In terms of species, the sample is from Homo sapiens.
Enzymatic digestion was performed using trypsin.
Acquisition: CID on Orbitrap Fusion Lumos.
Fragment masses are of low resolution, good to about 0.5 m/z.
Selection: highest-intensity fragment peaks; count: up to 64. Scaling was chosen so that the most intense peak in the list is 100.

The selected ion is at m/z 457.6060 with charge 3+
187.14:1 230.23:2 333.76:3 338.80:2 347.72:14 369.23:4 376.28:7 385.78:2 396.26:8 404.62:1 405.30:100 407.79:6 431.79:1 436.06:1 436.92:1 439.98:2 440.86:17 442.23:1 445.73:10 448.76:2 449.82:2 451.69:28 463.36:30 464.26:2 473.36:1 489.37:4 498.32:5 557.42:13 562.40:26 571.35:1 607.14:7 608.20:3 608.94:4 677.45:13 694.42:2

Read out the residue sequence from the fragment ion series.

At charge 3+, a precursor m/z of 457.6060 gives a neutral mass of 1369.796 Da.

y ions: C-terminus first, starting mass water plus a proton (19.018):
y1 376.28: +357.26 = K(+229.16)
y2 463.36: +87.08 = S
y3 562.40: +99.04 = V
y4 677.45: +115.05 = D
MH+ minus the last y ion: 693.35 = an unresolved gap

In the b series, reading runs from the N-terminus and begins at a proton (1.007):
b(n) 557.42: +556.41 = an unresolved gap
b(n) 694.42: +137.00 = H

These singly charged ions give only part of the sequence: [556.41 Da]HDVSK(tmt).

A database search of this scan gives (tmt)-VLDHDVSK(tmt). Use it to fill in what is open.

556.41 Da is (tmt)-VLD, whose residues add up to 556.342.
Calculated mass 1369.797 Da; observed 1369.796 Da.

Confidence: very strong, 99%
Labelled peaks:
b_5^2: 405.30
y_2: 463.36
parent-H2O^3: 451.69
y_3: 562.40
b_4^2: 347.72
y_4: 677.45
b_3: 557.42
b_6-H2O^2: 445.73
b_5-H2O^2: 396.26
y_1: 376.28
y_5^2: 407.79
b_7^2: 498.32
b_7-H2O^2: 489.37
b_4: 694.42
y_2 13C: 464.26